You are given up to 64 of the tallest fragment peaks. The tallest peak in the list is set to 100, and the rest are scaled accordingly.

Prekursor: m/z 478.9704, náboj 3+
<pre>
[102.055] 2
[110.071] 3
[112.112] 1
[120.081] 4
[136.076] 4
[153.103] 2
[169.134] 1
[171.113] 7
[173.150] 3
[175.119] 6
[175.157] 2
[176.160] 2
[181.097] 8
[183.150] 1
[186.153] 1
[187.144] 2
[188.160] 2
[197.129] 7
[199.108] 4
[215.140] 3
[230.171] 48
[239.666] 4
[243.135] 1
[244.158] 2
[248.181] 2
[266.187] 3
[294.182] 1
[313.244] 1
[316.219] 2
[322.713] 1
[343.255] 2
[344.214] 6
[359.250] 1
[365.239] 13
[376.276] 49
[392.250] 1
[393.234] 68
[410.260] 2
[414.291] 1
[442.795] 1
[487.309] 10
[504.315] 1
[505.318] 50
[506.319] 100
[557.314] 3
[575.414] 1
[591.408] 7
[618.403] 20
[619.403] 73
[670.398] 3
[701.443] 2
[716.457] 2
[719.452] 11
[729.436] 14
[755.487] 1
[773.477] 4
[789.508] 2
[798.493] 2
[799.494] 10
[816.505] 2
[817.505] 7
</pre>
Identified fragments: 506.319 = b2, 619.403 = b3, 393.234 = b1, 505.318 = y2, 376.276 = y1, 230.171 = intact tag, 618.403 = y3, 365.239 = a1, 719.452 = y4, 487.309 = y2-H2O, 799.494 = b5-H2O, 181.097 = int(PT-H2O), 591.408 = a3, 817.505 = b5, 197.129 = int(TL-H2O), 171.113 = int(PT-CO), 199.108 = int(PT), 136.076 = Imm-Y, 215.140 = int(TL), 102.055 = Imm-E, 789.508 = a5, 244.158 = y2-H2O++, 798.493 = y5-H2O, 187.144 = int(TL-CO), 816.505 = y5, 701.443 = y4-H2O, 716.457 = b4, 359.250 = y1-NH3, 243.135 = int(LE)
Sequences that fit:
- [TMT6plex]-YILPTLEK[TMT6plex] - 99%
Modifications: a TMT 6/10/11-plex tag on the N-terminus and a TMT 6/10/11-plex tag on K8; Formula: C63[13C]8H117N11[15N]2O17; Mass error: -0.4 ppm; Matched intensity: 86%; Backbone bonds with an ion: 7 of 7; From protein: Caspase activity and apoptosis inhibitor 1 (CAAP1, Q9H8G2); Neutral mass: 1433.889 Da; Order not shown by the fragments: none

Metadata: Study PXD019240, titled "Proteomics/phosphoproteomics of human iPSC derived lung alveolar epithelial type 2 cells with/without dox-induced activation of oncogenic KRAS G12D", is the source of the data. The sample was prepared from Homo sapiens. Sample conditions: strain: iPSC line with NKX2-1 GFP and SFTPC tdTomato reporters; material: iPSC-derived alveolar epithelial type 2 cells; genotype: doxycycline-inducible KRAS G12D in AAVS1; extract: whole proteome; tmt mix: doxycycline vs vehicle. The enzyme used for digestion was trypsin. The instrument was Q Exactive HF-X. Charge deconvolution was applied to those fragments whose charge was readable.